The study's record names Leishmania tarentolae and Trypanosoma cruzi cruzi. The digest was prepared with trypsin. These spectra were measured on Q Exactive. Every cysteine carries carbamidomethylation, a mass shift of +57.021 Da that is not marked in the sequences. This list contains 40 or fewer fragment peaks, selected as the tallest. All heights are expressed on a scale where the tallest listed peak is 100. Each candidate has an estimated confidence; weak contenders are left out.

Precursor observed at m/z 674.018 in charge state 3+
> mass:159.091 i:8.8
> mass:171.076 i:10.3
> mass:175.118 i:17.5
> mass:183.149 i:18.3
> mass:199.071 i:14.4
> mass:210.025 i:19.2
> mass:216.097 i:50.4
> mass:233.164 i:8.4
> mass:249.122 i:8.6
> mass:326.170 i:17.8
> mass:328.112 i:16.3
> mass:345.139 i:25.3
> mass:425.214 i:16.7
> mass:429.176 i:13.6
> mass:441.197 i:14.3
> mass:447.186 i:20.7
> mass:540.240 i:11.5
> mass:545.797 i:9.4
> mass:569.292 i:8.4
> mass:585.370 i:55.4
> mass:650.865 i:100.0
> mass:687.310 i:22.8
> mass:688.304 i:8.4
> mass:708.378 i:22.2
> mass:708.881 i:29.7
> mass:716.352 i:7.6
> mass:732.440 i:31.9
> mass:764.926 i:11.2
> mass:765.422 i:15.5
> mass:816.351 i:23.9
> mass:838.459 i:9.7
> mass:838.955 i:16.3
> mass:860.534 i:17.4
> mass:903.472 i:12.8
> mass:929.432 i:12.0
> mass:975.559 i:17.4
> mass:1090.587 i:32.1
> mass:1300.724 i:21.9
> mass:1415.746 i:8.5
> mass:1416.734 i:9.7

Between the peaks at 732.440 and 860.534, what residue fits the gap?
The residue mass of lysine (K) is 128.095, which matches the gap of 128.094.

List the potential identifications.
TNEFIDPIDDKFPLSIR - 99%

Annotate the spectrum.
y1 175.12 | y5 585.37 | y6 732.44 | y7 860.53 | y8 975.56 | y9 1090.59 | y9²⁺ 545.80 | y11 1300.72 | y11²⁺ 650.87 | y12 1415.75 | y12²⁺ 708.38 | y13²⁺ 764.93 | y14²⁺ 838.46 | b2 216.10 | b3 345.14 | b2-NH3 199.07 | b3-NH3 328.11 | internal-IDP 326.17 | internal-DPID 441.20 | internal-PIDDK 569.29 | y12²⁺ iso1 708.88 | y13²⁺ iso1 765.42 | y14²⁺ iso1 838.96